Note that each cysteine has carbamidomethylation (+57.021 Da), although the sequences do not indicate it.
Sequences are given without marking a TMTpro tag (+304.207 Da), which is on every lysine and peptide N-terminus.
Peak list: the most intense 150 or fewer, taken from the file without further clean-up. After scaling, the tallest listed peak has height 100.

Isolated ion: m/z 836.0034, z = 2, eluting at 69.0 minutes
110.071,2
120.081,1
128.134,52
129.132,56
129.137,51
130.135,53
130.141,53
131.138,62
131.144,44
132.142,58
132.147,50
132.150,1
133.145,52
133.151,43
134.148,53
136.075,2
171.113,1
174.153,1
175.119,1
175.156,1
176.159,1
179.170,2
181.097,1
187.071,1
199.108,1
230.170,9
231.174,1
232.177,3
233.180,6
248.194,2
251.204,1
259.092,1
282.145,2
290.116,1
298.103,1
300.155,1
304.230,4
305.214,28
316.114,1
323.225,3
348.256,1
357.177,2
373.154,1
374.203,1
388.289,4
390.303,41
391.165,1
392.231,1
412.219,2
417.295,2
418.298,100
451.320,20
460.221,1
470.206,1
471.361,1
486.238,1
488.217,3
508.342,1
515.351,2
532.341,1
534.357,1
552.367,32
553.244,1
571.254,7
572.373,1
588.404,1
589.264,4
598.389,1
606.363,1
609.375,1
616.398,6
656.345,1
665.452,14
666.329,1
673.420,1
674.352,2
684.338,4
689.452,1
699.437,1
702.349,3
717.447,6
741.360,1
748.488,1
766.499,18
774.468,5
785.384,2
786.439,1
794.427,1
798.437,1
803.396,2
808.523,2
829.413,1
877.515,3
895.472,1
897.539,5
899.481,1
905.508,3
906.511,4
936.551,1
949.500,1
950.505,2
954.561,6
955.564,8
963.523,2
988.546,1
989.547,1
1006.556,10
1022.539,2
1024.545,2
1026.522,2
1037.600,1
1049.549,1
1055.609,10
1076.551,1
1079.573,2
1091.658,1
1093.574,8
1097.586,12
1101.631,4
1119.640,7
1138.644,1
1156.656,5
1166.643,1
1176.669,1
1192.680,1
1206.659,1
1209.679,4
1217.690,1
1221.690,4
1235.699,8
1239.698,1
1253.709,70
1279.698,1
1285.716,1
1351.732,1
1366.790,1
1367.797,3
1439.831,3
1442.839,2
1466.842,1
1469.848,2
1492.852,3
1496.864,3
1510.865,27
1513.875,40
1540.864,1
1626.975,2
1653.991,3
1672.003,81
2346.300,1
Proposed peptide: LPTTGMTITK
Conf.: 0.99
Other candidates: none found
PTMs: only the fixed ones
Molecular formula: C62[13C]14H133N13[15N]4O21S
Calculated monoisotopic mass: 1669.9934 Da
Error: -0.7 ppm
Explained intensity: 76%
Bonds covered: 9 of 9
From protein: Rho guanine nucleotide exchange factor 7 (Arhgef7, O55043)
Protein positions: 348-357
Organism: Rattus norvegicus
Precursor neutral mass: 1669.992 Da
Residues the ladder does not order: none
Fragment matches: 128.134: reporter ion | 129.132: reporter ion | 129.137: reporter ion | 130.135: reporter ion | 130.141: reporter ion | 131.138: reporter ion | 131.144: reporter ion | 132.142: reporter ion | 132.147: reporter ion | 132.150: reporter ion | 133.145: reporter ion | 133.151: reporter ion | 134.148: reporter ion | 171.113: PT-CO internal | 181.097: PT-H2O internal | 199.108: PT internal | 282.145: PTT-H2O internal | 290.116: TGM internal | 300.155: PTT internal | 305.214: cleaved tag | 357.177: PTTG internal | 390.303: a1 | 391.165: TTGM internal | 418.298: b1 | 451.320: y1 | 488.217: PTTGM internal | 515.351: b2 | 534.357: y2-H2O | 552.367: y2 | 588.404: a3 | 589.264: PTTGMT internal | 598.389: b3-H2O | 616.398: b3 | 665.452: y3 | 689.452: a4 | 699.437: b4-H2O | 717.447: b4 | 748.488: y4-H2O | 766.499: y4 | 774.468: b5 | 877.515: a6 | 897.539: y5 | 905.508: b6 | 936.551: y6-H2O | 954.561: y6 | 955.564: y6 M+1 | 988.546: b7-H2O | 989.547: b7-H2O M+1 | 1006.556: b7 | 1037.600: y7-H2O | 1055.609: y7 | 1101.631: b8-H2O | 1119.640: b8 | 1138.644: y8-H2O | 1156.656: y8 | 1235.699: y9-H2O | 1253.709: y9

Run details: Sample origin: Rattus norvegicus. Sample details: material: hippocampus; time: aged (70 weeks old at start); tmt mix: ethanol gavage and water gavage rats; fraction: 18. The proteins had been digested by trypsin. Spectrometer: Q Exactive HF.